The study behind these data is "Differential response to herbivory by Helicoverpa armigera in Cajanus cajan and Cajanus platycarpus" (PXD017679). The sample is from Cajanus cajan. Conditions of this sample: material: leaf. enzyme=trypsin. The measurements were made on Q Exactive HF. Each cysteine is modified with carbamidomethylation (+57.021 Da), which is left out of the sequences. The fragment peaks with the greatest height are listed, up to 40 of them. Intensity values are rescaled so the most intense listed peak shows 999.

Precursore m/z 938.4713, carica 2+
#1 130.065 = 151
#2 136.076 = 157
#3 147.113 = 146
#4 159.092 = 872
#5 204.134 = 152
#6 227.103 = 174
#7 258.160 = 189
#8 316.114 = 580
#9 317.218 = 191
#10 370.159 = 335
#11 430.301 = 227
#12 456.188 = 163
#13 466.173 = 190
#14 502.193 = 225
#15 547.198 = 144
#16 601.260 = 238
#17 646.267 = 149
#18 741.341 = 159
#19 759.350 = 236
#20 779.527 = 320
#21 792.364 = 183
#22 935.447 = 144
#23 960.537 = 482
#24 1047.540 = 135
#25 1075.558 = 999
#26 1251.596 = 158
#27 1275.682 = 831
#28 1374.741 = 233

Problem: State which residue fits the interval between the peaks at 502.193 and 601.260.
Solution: A residue mass of 99.068, that of valine (V), matches the observed gap of 99.067.

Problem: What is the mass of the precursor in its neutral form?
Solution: Mass (neutral) 1874.928 Da, computed as (m/z − 1.00728) × 2.

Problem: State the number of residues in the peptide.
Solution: Residue count: 18.

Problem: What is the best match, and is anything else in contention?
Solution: EGEWVSLN(+0.98)GSTGEVILGK (prob. 0.99)

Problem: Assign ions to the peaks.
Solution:
147.113 y1
159.092 imm(W)
204.134 y2
316.114 b3
317.218 y3
430.301 y4
502.193 b4
601.260 b5
960.537 y10
1075.558 y11
1275.682 y13
1374.741 y14

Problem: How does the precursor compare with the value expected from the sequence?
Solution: By calculation the m/z is 938.4704, which means an error of +1.0 ppm.

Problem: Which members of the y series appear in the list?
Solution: y1, y2, y3, y4, y10, y11, y13 and y14.